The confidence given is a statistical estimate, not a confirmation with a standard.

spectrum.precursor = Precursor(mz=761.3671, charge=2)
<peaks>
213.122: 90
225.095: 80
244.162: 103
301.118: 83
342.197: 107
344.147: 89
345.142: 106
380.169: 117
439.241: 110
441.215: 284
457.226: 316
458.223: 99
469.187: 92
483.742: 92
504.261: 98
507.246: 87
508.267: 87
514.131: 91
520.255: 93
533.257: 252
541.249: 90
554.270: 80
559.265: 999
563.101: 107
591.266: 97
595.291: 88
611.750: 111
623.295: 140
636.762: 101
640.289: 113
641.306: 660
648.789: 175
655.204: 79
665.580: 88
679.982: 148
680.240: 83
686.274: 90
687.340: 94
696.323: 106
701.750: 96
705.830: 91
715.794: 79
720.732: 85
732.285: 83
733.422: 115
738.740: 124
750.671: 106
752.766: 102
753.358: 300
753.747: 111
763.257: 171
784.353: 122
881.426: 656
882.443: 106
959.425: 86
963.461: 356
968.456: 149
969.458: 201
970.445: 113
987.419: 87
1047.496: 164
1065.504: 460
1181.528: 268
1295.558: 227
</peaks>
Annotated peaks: 559.265 -> y5+, 881.426 -> y8+, 441.215 -> y8++, 968.456 -> y9+, 1065.504 -> y10+, 533.257 -> y10++, 1295.558 -> y12+, 342.197 -> b3+, 457.226 -> b4+, 554.270 -> b5+, 641.306 -> b6+, 963.461 -> b9+, 541.249 -> y5-H2O+, 1047.496 -> y10-H2O+, 623.295 -> b6-H2O+, 507.246 -> PSPPQ internal
Putative peptide: ILDDPSPPQPGEEK, 99%
Theoretical neutral mass: 1520.7359 Da
Matched intensity: 48%
Cleavages seen: 6 of 13
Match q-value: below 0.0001
Observed mass: 1520.720 Da

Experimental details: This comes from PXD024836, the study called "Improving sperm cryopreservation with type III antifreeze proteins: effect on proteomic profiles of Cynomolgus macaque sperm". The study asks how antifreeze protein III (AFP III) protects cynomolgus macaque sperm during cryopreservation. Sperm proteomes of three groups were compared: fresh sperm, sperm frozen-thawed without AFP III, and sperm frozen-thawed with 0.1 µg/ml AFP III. Proteins were cut into peptides with trypsin. MS/MS acquired on timsTOF Pro.